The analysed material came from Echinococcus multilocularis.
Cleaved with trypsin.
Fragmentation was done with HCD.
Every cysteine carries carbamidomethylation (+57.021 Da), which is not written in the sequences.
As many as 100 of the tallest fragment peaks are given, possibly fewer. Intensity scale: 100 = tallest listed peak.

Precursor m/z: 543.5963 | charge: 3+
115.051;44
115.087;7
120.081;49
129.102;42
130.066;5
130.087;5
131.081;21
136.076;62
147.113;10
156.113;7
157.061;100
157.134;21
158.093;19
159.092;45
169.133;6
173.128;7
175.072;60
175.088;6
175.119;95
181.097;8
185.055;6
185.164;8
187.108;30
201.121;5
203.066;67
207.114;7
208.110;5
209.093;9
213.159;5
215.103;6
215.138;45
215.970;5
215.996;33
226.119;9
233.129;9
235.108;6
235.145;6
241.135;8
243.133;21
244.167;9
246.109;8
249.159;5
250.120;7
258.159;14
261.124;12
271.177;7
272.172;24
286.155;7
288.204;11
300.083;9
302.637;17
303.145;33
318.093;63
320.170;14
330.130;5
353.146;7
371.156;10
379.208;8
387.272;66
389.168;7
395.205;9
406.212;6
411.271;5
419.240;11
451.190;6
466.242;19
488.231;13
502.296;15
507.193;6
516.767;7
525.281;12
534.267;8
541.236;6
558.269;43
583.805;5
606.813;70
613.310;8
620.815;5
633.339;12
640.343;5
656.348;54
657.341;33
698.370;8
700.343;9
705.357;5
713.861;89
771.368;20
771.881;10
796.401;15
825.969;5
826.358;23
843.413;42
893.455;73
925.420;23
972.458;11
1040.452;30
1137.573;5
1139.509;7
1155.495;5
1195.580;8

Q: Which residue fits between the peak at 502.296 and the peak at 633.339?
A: Gap of 131.043 observed, consistent with residue mass 131.040 for methionine (M).

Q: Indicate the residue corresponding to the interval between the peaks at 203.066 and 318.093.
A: The spacing of 115.027 matches aspartate (D), whose residue mass is 115.027.

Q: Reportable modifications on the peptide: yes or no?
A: None.

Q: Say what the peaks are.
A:
- 175.119: y1
- 288.204: y2
- 387.272: y3
- 502.296: y4
- 633.339: y5
- 796.401: y6
- 893.455: y7
- 525.281: y8(2+)
- 606.813: y9(2+)
- 656.348: y10(2+)
- 713.861: y11(2+)
- 771.368: y12(2+)
- 203.066: b2
- 318.093: b3
- 158.093: y1-17
- 271.177: y2-17
- 516.767: y8-17(2+)
- 185.055: b2-18
- 300.083: b3-18
- 175.072: a2
- 185.164: internal-VL-28
- 187.108: internal-DV-28
- 213.159: internal-VL
- 215.103: internal-DV
- 233.129: internal-PY-28
- 261.124: internal-PY
- 320.170: internal-YR
- 330.130: internal-DDV
- 419.240: internal-VYR
- 507.193: internal-PYMD
- 534.267: internal-DVYR
- 136.076: Y immonium

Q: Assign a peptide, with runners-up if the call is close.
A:
#1 SDDVYRPYMDVLR 99%

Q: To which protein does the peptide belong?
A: Protein disulfide-isomerase (EmuJ_000094600, A0A087VY02), residues 260 to 272.

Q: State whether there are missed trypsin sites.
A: Missed sites: 0.

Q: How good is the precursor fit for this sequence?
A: Expected m/z 543.5961; deviation +0.4 ppm.